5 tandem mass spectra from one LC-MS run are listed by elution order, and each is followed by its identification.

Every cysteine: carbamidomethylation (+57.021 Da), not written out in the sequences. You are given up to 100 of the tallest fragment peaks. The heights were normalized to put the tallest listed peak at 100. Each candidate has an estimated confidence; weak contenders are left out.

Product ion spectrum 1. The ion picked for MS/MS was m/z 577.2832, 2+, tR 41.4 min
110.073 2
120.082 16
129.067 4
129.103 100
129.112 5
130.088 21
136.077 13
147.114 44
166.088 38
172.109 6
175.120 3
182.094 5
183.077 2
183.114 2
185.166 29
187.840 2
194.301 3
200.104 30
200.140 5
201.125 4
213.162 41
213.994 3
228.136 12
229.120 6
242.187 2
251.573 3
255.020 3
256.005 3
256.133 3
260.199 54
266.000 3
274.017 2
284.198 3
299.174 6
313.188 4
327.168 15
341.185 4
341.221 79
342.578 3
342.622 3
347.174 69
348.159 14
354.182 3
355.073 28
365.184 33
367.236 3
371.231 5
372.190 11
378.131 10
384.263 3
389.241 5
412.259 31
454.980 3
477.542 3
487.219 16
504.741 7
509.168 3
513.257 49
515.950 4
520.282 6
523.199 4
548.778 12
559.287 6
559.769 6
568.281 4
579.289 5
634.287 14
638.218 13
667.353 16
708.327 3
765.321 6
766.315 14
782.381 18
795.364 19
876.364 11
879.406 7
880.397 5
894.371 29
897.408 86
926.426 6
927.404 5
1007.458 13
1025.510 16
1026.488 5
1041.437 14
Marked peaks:
m/z 147.11: y1 +K
m/z 260.20: y2 +I
m/z 389.24: y3 +E
m/z 520.28: y4 +M
m/z 667.35: y5 +F
m/z 782.38: y6 +D
m/z 897.41: y7 +D
m/z 1025.51: y8 +K
m/z 513.26: y8++
m/z 548.78: y9++ +A
m/z 129.07: b2 +GA
m/z 372.19: b4 +KD
m/z 487.22: b5 +D
m/z 634.29: b6 +F
m/z 894.37: b8 +ME
m/z 1007.46: b9 +I
m/z 129.10: y1-H2O
m/z 130.09: y1-NH3
m/z 242.19: y2-H2O
m/z 371.23: y3-H2O
m/z 879.41: y7-H2O
m/z 504.74: y8-NH3++
m/z 354.18: b4-H2O
m/z 876.36: b8-H2O
m/z 568.28: precursor-H2O++
m/z 378.13: int(DDF)
m/z 120.08: immonium F
Peptide matches: {"GAKDDFMEIK": "very high, 99%"}
Modified residues: none
Protein's organism: Homo sapiens

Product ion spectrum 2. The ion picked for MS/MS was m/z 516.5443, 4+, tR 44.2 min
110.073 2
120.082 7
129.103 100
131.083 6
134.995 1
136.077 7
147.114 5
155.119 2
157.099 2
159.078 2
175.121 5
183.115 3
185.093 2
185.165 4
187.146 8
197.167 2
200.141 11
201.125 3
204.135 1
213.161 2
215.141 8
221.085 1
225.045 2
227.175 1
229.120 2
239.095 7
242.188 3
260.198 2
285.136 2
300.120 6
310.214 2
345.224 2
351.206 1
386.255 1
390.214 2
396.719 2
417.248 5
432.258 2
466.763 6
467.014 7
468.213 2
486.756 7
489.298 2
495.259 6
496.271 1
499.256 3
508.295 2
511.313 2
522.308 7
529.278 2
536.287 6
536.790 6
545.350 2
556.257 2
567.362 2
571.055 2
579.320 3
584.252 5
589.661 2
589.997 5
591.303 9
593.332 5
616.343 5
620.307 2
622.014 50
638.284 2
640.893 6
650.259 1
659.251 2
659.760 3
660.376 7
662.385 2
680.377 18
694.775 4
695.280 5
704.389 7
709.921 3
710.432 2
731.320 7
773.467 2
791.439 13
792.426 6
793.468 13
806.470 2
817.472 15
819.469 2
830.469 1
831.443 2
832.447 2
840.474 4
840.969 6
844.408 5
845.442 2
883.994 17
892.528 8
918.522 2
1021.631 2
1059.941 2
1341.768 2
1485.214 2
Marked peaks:
m/z 147.11: y1 +K
m/z 204.14: y2 +G
m/z 351.21: y3 +F
m/z 495.26: y5 +GS
m/z 680.38: y7 +GK
m/z 793.47: y8 +I
m/z 892.53: y9 +V
m/z 567.36: y11++ +LK
m/z 640.89: y12++ +F
m/z 522.31: y14+++ +FH
m/z 840.47: y15++ +D
m/z 883.99: y16++ +S
m/z 589.66: y16+++
m/z 622.01: y17+++ +P
m/z 466.76: y17++++
m/z 200.14: b2 +AK
m/z 499.26: b5 +PSD
m/z 129.10: y1-H2O
m/z 183.12: b2-NH3
m/z 300.12: int(PSD)
m/z 584.25: int(PSDFH)
m/z 731.32: int(PSDFHF)
m/z 110.07: immonium H
m/z 120.08: immonium F
m/z 467.01: y17++++ iso1
m/z 590.00: y16+++ iso1
m/z 840.97: y15++ iso1
Peptide matches: {"AKPSDFHFLKVIGKGSFGK": "very high, 99%"}
Modified residues: none
Protein's organism: Homo sapiens

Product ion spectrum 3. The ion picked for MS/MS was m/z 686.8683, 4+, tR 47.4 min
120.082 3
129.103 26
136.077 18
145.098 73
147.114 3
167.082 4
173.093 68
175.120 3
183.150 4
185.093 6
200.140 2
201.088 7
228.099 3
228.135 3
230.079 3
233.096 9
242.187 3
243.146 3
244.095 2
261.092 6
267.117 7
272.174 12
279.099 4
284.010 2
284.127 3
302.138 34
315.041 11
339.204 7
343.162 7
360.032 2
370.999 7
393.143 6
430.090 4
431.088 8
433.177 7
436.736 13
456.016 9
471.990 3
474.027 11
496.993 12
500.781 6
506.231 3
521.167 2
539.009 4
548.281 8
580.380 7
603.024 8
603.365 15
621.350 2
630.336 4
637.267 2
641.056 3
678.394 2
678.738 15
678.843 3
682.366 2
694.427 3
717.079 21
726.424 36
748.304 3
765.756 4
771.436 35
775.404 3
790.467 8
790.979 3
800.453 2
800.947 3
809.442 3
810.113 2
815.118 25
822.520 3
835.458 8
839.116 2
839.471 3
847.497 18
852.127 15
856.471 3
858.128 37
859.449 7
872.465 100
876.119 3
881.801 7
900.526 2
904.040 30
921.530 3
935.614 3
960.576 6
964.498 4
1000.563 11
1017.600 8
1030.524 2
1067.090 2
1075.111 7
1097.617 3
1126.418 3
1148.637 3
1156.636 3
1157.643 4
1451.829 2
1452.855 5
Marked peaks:
m/z 175.12: y1 +R
m/z 548.28: y5
m/z 775.40: y7 +NI
m/z 872.47: y8 +P
m/z 436.74: y8++
m/z 1000.56: y9 +K
m/z 500.78: y9++
m/z 621.35: y11++ +QL
m/z 1451.83: y13 +PL
m/z 726.42: y13++
m/z 790.47: y14++ +K
m/z 847.50: y15++ +N
m/z 904.04: y16++ +L
m/z 603.02: y16+++
m/z 960.58: y17++ +I
m/z 1017.60: y18++ +N
m/z 678.74: y18+++
m/z 1075.11: y19++ +D
m/z 717.08: y19+++
m/z 1156.64: y20++ +Y
m/z 771.44: y20+++
m/z 815.12: y21+++ +M
m/z 858.13: y22+++ +E
m/z 881.80: y23+++ +A
m/z 173.09: b2 +TA
m/z 302.14: b3 +E
m/z 433.18: b4 +M
m/z 284.13: b3-H2O
m/z 145.10: a2
m/z 682.37: precursor-H2O++++
m/z 200.14: int(NI-CO)
m/z 201.09: int(AE)
m/z 228.14: int(NI)
m/z 230.08: int(DN)
m/z 233.10: int(EM-CO)
m/z 242.19: int(LK)
m/z 243.15: int(NK)
m/z 261.09: int(EM)
m/z 279.10: int(YD)
m/z 339.20: int(PLQ)
m/z 343.16: int(DNI)
m/z 393.14: int(YDN)
m/z 506.23: int(YDNI)
m/z 136.08: immonium Y
Peptide matches: {"TAEMYDNILNKPLQLKPNITNSAR": "very high, 99%"}
Modified residues: none
Protein's organism: Homo sapiens

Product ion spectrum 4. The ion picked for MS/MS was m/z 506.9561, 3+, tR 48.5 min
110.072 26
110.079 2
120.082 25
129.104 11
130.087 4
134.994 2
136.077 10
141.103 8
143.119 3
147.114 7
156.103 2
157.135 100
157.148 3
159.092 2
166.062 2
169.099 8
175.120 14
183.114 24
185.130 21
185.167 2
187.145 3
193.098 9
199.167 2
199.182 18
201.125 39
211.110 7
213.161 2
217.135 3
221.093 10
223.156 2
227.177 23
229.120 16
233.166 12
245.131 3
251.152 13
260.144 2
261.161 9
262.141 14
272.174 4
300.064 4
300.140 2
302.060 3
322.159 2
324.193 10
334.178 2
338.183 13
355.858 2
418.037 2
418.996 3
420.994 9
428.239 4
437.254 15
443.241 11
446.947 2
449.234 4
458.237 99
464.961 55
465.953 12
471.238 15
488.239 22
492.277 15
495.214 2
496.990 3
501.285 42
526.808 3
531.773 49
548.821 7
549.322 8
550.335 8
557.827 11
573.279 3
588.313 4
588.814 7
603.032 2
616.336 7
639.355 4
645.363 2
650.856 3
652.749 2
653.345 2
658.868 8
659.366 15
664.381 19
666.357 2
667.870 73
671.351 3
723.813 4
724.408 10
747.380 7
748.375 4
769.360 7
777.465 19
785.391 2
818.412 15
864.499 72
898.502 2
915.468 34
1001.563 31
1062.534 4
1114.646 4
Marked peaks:
m/z 175.12: y1 +R
m/z 338.18: y2 +Y
m/z 437.25: y3 +V
m/z 550.34: y4 +I
m/z 664.38: y5 +N
m/z 777.47: y6 +L
m/z 864.50: y7 +S
m/z 1001.56: y8 +H
m/z 501.29: y8++
m/z 1114.65: y9 +L
m/z 557.83: y9++
m/z 639.36: y10++ +Y
m/z 667.87: y11++ +G
m/z 724.41: y12++ +L
m/z 185.13: b2 +AL
m/z 428.24: b8++
m/z 492.28: y8-H2O++
m/z 548.82: y9-H2O++
m/z 549.32: y9-NH3++
m/z 658.87: y11-H2O++
m/z 659.37: y11-NH3++
m/z 157.14: a2
m/z 183.11: int(SL-H2O)
m/z 185.17: int(IV-CO)
m/z 193.10: int(GY-CO)
m/z 201.13: int(SL)
m/z 213.16: int(IV)
m/z 221.09: int(GY)
m/z 223.16: int(LH-CO)
m/z 251.15: int(LH)
m/z 334.18: int(LGY)
m/z 471.24: int(GYLH)
m/z 110.07: immonium H
m/z 136.08: immonium Y
Peptide matches: {"ALGYLHSLNIVYR": "very high, 99%"}
Modified residues: none
Protein's organism: Homo sapiens

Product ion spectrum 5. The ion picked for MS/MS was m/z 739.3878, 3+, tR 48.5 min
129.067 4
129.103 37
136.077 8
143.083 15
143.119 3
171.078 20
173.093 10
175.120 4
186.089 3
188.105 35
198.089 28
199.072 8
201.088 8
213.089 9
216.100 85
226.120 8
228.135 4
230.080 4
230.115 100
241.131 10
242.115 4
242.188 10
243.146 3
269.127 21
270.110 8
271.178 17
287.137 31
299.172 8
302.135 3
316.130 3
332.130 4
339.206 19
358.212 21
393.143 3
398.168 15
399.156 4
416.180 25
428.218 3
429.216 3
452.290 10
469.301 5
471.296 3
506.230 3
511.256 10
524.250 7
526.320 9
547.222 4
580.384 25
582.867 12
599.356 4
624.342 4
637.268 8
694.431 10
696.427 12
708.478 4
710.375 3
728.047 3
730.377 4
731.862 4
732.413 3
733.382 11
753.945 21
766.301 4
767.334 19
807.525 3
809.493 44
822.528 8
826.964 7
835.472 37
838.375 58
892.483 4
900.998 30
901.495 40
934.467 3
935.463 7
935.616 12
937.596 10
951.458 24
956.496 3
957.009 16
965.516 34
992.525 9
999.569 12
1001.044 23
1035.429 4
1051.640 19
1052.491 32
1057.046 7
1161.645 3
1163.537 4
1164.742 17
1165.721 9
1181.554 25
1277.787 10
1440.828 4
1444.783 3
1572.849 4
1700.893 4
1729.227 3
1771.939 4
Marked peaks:
m/z 230.12: y2 +PN
m/z 358.21: y3 +K
m/z 471.30: y4 +L
m/z 599.36: y5 +Q
m/z 809.49: y7 +PL
m/z 937.60: y8 +K
m/z 469.30: y8++
m/z 1051.64: y9 +N
m/z 526.32: y9++
m/z 582.87: y10++ +L
m/z 696.43: y12++ +NI
m/z 753.95: y13++ +D
m/z 835.47: y14++ +Y
m/z 901.00: y15++ +M
m/z 965.52: y16++ +E
m/z 1001.04: y17++ +A
m/z 216.10: b2 +NT
m/z 287.14: b3 +A
m/z 416.18: b4 +E
m/z 547.22: b5 +M
m/z 213.09: y2-NH3
m/z 826.96: y14-NH3++
m/z 892.48: y15-NH3++
m/z 957.01: y16-NH3++
m/z 992.53: y17-NH3++
m/z 198.09: b2-H2O
m/z 199.07: b2-NH3
m/z 269.13: b3-H2O
m/z 270.11: b3-NH3
m/z 398.17: b4-H2O
m/z 399.16: b4-NH3
m/z 1035.43: b9-NH3
m/z 188.11: a2
m/z 733.38: precursor-H2O+++
m/z 173.09: int(TA)
m/z 201.09: int(AE)
m/z 228.14: int(NI)
m/z 230.08: int(DN)
m/z 242.19: int(LK)
m/z 243.15: int(NK)
m/z 302.14: int(TAE)
m/z 332.13: int(AEM)
m/z 339.21: int(PLQ)
m/z 393.14: int(YDN)
m/z 452.29: int(PLQL)
m/z 506.23: int(YDNI)
m/z 580.38: int(PLQLK)
m/z 136.08: immonium Y
m/z 901.50: y15++ iso1
Peptide matches: {"NTAEMYDNILNKPLQLKPN": "very high, 99%"}
Modified residues: none
Protein's organism: Homo sapiens

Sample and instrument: Sample source (organism): Homo sapiens. The peptide ions were fragmented by HCD.